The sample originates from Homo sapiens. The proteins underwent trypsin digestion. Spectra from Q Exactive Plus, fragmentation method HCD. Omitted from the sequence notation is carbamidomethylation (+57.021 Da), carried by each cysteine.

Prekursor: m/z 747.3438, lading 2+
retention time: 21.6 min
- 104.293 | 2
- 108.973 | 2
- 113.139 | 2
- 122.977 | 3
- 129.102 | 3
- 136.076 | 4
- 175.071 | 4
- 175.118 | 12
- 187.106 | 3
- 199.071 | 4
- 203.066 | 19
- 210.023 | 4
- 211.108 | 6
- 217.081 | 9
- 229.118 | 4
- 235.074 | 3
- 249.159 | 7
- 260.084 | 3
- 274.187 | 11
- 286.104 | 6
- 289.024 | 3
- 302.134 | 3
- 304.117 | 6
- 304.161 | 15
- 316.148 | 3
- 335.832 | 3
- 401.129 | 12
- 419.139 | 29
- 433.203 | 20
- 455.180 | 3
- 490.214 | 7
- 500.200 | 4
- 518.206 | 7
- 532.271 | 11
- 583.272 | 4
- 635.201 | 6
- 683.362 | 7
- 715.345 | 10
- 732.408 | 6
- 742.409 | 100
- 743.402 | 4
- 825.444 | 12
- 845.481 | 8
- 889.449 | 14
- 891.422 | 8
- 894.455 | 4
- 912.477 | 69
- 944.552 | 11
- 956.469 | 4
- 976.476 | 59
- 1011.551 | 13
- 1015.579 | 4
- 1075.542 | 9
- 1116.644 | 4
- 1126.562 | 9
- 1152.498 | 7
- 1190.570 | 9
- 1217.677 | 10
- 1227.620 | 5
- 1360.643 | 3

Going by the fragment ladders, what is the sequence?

Precursor at m/z 747.3438 and 2+, hence neutral mass 1492.673 Da.

Starting from water plus a proton (19.018), the y series reads from the C-terminus:
y1 175.118: +156.100 = R
y2 304.161: +129.043 = E
y3 433.203: +129.042 = E
y4 532.271: +99.068 = V
y6 742.409: +210.138 = possibly L/I + P
y7 889.449: +147.040 = M(+15.99)
y8 976.476: +87.027 = S
y9 1075.542: +99.066 = V
y10 1190.570: +115.028 = D
Taking the last y ion from MH+ leaves 303.11 = a stretch that the mass alone does not identify

b ladder (N-terminus first), start = proton (1.007):
b2 203.066: +202.059 = possibly A + M, or D + S
b3 304.117: +101.051 = T
b4 419.139: +115.022 = D
b5 518.206: +99.067 = V

Sequence with mass gaps: <gap 202.059>TDVSM[Oxidation]<gap 210.138>VEER.

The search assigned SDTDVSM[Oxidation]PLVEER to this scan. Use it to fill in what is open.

- SD: calculated 202.059, observed 202.059
- PL: calculated 210.137, observed 210.138
Total: 1492.672 Da calculated, 1492.673 Da from the precursor.

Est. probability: 0.99
Ion assignments: 175.12 (y1) | 304.16 (y2) | 433.20 (y3) | 532.27 (y4) | 742.41 (y6) | 889.45 (y7) | 976.48 (y8) | 1075.54 (y9) | 1190.57 (y10) | 203.07 (b2) | 304.12 (b3) | 419.14 (b4) | 518.21 (b5) | 825.44 (y7-64) | 912.48 (y8-64) | 1011.55 (y9-64) | 1227.62 (y11-64) | 286.10 (b3-18) | 401.13 (b4-18) | 500.20 (b5-18) | 175.07 (a2) | 490.21 (a5) | 715.35 (precursor-64^2) | 187.11 (int. VS) | 199.07 (int. DT-18) | 211.11 (int. VE-18) | 217.08 (int. DT) | 229.12 (int. VE) | 235.07 (int. SM[Oxidation]) | 302.13 (int. DVS) | 316.15 (int. TDV)